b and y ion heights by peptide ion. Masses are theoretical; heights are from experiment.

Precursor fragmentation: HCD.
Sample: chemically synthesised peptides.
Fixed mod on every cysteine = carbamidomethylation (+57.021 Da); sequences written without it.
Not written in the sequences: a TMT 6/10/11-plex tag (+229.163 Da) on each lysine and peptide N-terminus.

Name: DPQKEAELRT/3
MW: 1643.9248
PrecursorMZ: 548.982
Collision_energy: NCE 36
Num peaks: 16
120.066 2 y1
276.167 1 y2
345.197 67 b1
389.251 37 y3
464.287 10 b4^2
518.293 1 y4
528.808 23 b5^2
538.319 2 y7^2
564.327 19 b6^2
570.308 1 b3
589.330 7 y5
602.348 1 y8^2
628.848 77 b7^2
650.875 100 y9^2
685.390 11 b8^2
718.373 2 y6

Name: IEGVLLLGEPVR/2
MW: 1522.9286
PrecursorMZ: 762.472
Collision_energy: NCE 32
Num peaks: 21
175.119 46 y1
343.254 60 b1
371.240 100 y3
472.297 58 b2
500.283 3 y4
529.318 17 b3
557.304 23 y5
628.387 37 b4
670.388 21 y6
741.471 64 b5
783.472 19 y7
854.555 56 b6
896.556 29 y8
967.639 39 b7
995.625 9 y9
1024.660 22 b8
1052.646 58 y10
1153.703 87 b9
1181.689 82 y11
1250.756 4 b10
1349.824 17 b11

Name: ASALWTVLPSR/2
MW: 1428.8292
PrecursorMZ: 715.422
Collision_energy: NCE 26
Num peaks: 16
175.119 69 y1
301.207 100 b1
359.204 96 y3
388.239 43 b2
459.276 60 b3
472.288 45 y4
572.361 91 b4
672.404 56 y6
758.440 49 b5
858.483 63 y7
859.488 56 b6
958.556 52 b7
1042.604 24 y9
1071.640 93 b8
1129.636 55 y10
1255.725 16 b10

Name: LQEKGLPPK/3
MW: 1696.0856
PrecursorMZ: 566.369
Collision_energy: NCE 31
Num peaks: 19
237.168 2 y2^2
285.694 13 y3^2
343.254 9 b1
376.276 20 y1
471.313 3 b2
473.328 14 y2
479.310 8 b4^2
507.821 14 b5^2
549.376 10 y6^2
564.363 100 b6^2
570.381 57 y3
600.355 6 b3
612.889 6 b7^2
613.897 7 y7^2
677.927 16 y8^2
683.465 2 y4
740.487 5 y5
1014.635 2 b5
1127.719 11 b6

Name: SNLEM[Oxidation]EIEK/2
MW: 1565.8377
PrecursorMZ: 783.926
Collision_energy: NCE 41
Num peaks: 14
317.202 48 b1
376.276 97 y1
431.245 88 b2
505.318 60 y2
544.329 60 b3
618.402 45 y3
673.372 100 b4
747.445 30 y4
820.407 3 b5
894.480 2 y5
949.450 7 b6
1023.523 1 y6
1062.534 1 b7
1191.576 3 b8

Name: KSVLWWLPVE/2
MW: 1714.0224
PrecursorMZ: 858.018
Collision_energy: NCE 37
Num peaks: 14
148.060 3 y1
247.129 19 y2
344.182 55 y3
457.266 7 y4
536.850 100 b5^2
587.428 8 b1
629.889 37 b6^2
674.460 5 b2
686.431 9 b7^2
773.529 9 b3
886.613 20 b4
1072.692 20 b5
1258.771 7 b6
1371.855 2 b7

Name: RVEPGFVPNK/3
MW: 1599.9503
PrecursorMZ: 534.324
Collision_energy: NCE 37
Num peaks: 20
193.639 2 b1^2
294.189 30 y3^2
307.695 17 b3^2
343.724 1 y4^2
356.221 1 b4^2
376.276 20 y1
384.732 15 b5^2
386.271 2 b1
458.266 50 b6^2
490.319 29 y2
494.295 14 y7^2
507.800 20 b7^2
587.371 100 y3
613.348 1 b9^2
614.382 7 b3
686.440 4 y4
768.457 12 b5
915.525 29 b6
987.582 12 y7
1014.593 8 b7

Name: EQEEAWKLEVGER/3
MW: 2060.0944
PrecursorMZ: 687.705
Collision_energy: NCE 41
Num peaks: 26
175.119 100 y1
304.162 5 y2
359.213 53 b1
361.183 17 y3
460.251 61 y4
487.271 36 b2
530.322 5 y7^2
589.294 20 y5
616.314 41 b3
623.361 7 y8^2
658.880 10 y9^2
680.369 42 b7^2
702.378 24 y6
723.401 13 y10^2
736.911 13 b8^2
745.357 54 b4
787.922 11 y11^2
801.432 18 b9^2
816.394 50 b5
850.967 2 b10^2
851.952 8 y12^2
879.477 3 b11^2
943.999 13 b12^2
1002.473 18 b6
1059.636 7 y7
1245.715 5 y8